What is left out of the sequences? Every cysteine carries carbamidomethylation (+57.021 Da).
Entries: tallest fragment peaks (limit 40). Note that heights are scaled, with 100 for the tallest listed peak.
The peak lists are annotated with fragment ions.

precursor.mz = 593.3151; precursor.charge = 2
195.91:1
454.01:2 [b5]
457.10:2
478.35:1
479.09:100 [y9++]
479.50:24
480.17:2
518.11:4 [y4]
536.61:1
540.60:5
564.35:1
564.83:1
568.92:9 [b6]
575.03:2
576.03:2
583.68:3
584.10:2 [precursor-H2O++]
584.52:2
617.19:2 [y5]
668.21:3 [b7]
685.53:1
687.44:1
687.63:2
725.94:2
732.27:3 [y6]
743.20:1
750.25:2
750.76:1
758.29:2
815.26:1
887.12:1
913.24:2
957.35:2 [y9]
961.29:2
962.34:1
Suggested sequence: LDPGADVPVFR (confidence 0.95)
Mods: none
Formula: C54H84N14O16
Theoretical neutral mass: 1184.6190 Da
Precursor error: -2.8 ppm
Share of listed intensity explained: 66%
Bonds covered: 4 of 10
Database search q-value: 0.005
Measured neutral mass: 1184.616 Da
Order not fixed by the main ion series: L1-D2, P3-A5, P8-R11

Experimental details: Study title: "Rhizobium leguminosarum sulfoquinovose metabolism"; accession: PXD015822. Biological source: Rhizobium cf. leguminosarum. The sample: material: whole cell lysate; treatment: sulfoquinovose. Enzyme: trypsin. MS instrument: LTQ Orbitrap Elite | fragmentation: CID. Fragments were measured at unit resolution, so match them within 0.5 m/z.